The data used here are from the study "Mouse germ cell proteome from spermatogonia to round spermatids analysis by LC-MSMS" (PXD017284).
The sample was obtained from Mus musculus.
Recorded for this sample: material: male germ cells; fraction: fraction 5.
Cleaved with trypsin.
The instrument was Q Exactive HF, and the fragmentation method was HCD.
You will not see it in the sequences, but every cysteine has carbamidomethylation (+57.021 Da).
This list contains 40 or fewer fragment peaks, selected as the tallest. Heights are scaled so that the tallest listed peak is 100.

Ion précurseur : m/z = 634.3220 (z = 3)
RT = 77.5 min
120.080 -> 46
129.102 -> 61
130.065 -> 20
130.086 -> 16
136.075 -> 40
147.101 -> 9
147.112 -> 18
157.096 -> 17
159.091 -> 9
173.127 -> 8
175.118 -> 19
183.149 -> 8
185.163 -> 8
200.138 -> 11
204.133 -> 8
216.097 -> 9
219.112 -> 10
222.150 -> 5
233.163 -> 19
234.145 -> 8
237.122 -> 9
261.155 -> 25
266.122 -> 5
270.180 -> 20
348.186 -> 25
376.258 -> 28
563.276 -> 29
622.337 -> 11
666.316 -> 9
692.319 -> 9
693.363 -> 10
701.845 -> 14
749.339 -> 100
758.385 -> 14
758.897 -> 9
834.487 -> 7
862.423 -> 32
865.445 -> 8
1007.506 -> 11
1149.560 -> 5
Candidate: GVIFATYSSLIGESQSGGK
Estimated confidence: 0.99
Also possible: none in contention
Formula: C84H133N21O29 | Calculated mass: 1899.9578 Da | Precursor mass error: -7.2 ppm | Explained intensity: 64% | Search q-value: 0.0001 | Protein match: Protein strawberry notch homolog 1 (Sbno1, Q689Z5) | Protein's organism: Mus musculus | Order not shown by the fragments: G1-V2, F4-Y7, S8-L10, S14-Q15
Ions assigned: 120.080 is imm(F), 129.102 is a2, 130.086 is y1-NH3, 136.075 is imm(Y), 147.112 is y1, 157.096 is b2, 204.133 is y2, 216.097 is int. SQ, 219.112 is int. FA, 261.155 is y3, 270.180 is b3, 348.186 is y4, 563.276 is y6, 692.319 is y7, 749.339 is y8, 862.423 is y9, 1149.560 is y12